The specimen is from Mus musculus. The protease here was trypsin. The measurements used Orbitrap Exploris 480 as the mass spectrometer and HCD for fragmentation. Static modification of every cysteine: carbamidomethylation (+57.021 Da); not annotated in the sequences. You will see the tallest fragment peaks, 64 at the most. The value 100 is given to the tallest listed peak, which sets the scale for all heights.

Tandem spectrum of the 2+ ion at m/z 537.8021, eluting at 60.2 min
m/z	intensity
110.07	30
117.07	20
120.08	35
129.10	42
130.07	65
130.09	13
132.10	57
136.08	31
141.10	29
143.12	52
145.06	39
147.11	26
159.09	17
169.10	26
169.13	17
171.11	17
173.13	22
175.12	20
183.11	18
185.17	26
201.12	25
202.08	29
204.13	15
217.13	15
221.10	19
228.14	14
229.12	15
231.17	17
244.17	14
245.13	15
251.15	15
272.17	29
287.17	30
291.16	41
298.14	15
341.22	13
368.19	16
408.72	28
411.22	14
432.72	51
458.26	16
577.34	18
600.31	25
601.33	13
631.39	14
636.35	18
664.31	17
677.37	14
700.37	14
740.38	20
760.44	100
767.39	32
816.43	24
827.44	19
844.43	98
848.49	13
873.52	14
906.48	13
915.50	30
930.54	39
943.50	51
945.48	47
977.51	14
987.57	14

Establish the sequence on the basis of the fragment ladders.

The uncharged mass of the precursor at m/z 537.8021 (2+) is 1073.590 Da.

y-ion series, C-terminus onward, starting at 19.018 (water plus a proton):
y1 132.10: +113.08 = L/I
y2 231.17: +99.07 = V
y? 631.39: +400.22 = an unresolved gap
y? 760.44: +129.05 = E
y? 873.52: +113.08 = L/I
y? 930.54: +57.02 = G
y? 987.57: +57.03 = G
MH+ exceeds the last y ion by 87.03, corresponding to S

Take a proton (1.007) as the start and read the b series from the N-terminus:
b2 145.06: +144.05 = possibly G + S
b3 202.08: +57.02 = G
b? 600.31: +398.23 = an unresolved gap
b? 844.43: +244.12 = possibly F + P, or L/I + M
b? 943.50: +99.07 = V
Subtract the last b ion from the whole peptide (MH+, less water): 113.09 = L/I

Between the cleavages of b 600.31 and y 631.39, by the precursor mass: 156.10 = R

Partial sequence: SGGLER{244.12}VL. Leu and Ile weigh the same, so both are written L.

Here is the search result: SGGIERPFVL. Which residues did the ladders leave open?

244.12 Da is PF, whose residues add up to 244.121.
Calculated mass 1073.587 Da; observed 1073.590 Da.

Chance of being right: 0.99
Identified fragments:
| m/z | ion |
|---|---|
| 117.07 | a2 |
| 120.08 | imm F |
| 132.10 | y1 |
| 145.06 | b2 |
| 202.08 | b3 |
| 228.14 | int. GGI |
| 231.17 | y2 |
| 600.31 | b6 |
| 631.39 | y5 |
| 760.44 | y6 |
| 816.43 | a8 |
| 844.43 | b8 |
| 873.52 | y7 |
| 915.50 | a9 |
| 930.54 | y8 |
| 943.50 | b9 |
| 987.57 | y9 |